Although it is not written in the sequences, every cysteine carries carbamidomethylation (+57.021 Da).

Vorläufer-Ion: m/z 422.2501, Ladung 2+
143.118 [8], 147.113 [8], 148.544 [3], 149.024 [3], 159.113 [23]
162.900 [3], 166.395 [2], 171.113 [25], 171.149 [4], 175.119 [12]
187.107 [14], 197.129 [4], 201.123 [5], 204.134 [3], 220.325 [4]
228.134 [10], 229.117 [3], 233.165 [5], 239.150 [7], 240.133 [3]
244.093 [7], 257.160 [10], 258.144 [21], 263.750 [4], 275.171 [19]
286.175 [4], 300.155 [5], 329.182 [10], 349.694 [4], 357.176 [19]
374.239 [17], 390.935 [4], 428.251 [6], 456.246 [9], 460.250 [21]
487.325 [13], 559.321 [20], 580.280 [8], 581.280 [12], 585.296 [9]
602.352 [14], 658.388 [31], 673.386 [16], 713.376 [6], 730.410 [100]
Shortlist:
1) LGADIVQK (secure, 99%)
Modifications: none; Calculated monoisotopic mass: 842.4862 Da; Mass error: -0.6 ppm; Intensity explained: 61%; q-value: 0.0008; Observed mass: 842.486 Da
Identified fragments: a(2) = 143.12, y(1) = 147.11, b(2) = 171.11, int(DI-CO) = 201.12, int(VQ) = 228.13, int(DI) = 229.12, int(GAD) = 244.09, y(2)-H2O = 257.16, y(2)-NH3 = 258.14, y(2) = 275.17, int(ADI) = 300.16, a(4) = 329.18, b(4) = 357.18, y(3) = 374.24, int(DIVQ) = 456.25, y(4) = 487.33, y(5) = 602.35, y(6) = 673.39, y(7)-NH3 = 713.38, y(7) = 730.41

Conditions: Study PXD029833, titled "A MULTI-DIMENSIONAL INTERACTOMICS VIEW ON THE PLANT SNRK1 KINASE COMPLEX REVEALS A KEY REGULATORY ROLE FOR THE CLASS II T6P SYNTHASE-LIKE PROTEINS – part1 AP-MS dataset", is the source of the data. Origin (species): Arabidopsis thaliana. The enzyme used for digestion was trypsin.